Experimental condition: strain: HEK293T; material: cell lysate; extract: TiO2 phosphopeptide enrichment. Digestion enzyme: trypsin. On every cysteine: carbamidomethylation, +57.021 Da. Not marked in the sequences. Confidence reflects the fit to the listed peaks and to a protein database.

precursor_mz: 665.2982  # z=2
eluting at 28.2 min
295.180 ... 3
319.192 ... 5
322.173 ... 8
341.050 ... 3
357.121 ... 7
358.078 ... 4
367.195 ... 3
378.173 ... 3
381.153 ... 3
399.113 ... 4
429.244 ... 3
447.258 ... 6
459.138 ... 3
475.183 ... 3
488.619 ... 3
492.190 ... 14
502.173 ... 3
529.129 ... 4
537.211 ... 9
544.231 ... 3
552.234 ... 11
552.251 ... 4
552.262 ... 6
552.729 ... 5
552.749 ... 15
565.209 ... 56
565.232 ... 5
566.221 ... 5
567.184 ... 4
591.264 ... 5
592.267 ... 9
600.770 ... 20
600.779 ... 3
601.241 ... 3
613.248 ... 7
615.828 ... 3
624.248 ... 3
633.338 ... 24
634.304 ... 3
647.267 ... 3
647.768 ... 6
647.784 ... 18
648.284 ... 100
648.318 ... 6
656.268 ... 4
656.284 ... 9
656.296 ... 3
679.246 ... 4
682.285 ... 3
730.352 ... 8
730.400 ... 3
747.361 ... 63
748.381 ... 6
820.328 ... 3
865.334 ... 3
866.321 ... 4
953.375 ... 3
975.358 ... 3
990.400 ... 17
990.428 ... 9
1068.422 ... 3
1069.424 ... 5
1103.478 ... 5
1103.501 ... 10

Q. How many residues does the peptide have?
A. 10 residues.

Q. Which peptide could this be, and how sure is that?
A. EPLY(+79.97)NWQATK (prob. 99%)

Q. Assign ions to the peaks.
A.
322.173  b3-H2O
429.244  y4-H2O
447.258  y4
552.251  y8^2
565.209  b4-H2O
592.267  y9-NH3^2
600.779  y9^2
633.338  y5
656.296  precursor-H2O^2
679.246  b5-H2O
730.352  y6-NH3
865.334  b6-H2O
866.321  b6-NH3
1103.501  y8

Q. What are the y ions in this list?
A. y4, y5, y8 and y9.

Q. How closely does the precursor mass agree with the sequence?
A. That is an error of +1.2 ppm, since the calculated m/z is 665.2974.